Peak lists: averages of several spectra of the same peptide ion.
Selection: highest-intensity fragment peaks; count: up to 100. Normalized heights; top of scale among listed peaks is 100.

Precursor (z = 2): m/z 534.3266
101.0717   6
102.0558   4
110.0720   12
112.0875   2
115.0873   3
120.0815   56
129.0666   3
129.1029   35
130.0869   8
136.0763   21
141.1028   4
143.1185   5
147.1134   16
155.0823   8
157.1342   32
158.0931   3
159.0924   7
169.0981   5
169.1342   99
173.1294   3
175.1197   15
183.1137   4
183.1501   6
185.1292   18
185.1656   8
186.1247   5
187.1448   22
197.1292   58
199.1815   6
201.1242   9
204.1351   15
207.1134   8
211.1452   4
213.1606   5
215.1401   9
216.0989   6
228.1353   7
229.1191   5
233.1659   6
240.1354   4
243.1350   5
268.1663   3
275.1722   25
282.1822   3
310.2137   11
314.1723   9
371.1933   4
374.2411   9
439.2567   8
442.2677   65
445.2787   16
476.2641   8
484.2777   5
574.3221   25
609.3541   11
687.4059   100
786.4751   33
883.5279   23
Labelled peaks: y7 687.4059; internal PV-CO 169.1342; y9++ 442.2677; internal PV 197.1292; y1-H2O 129.1029; y8 786.4751; a2 157.1342; y6 574.3221; y3 275.1722; y9 883.5279; b2 185.1292; y5 445.2787; y1 147.1134; y2 204.1351; internal PVLEAV 609.3541; internal PVL 310.2137; y4 374.2411; internal LEA 314.1723; internal LE-CO 215.1401; y1-NH3 130.0869; internal PVLE 439.2567; internal VL-CO 185.1656; internal VAG 228.1353; internal AG-CO 101.0717; internal VL 213.1606; internal LE 243.1350; y2-H2O 186.1247; internal AP 169.0981; imm E 102.0558; internal AP-CO 141.1028; internal EAVA 371.1933; internal APV 268.1663; b3 282.1822; internal AG 129.0666
Proposed peptides:
  LAPVLEAVAGK - near certain, 99%
PTMs: none; Chemical formula: C49H86N12O14; Monoisotopic mass: 1066.6386 Da; Explained intensity: 75%; From protein: L-threonate dehydrogenase (ltnD, Q46888); Position in protein: 153-163; Taxon: Escherichia coli

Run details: Sampled organism(s): Escherichia coli. Fragmentation used: HCD.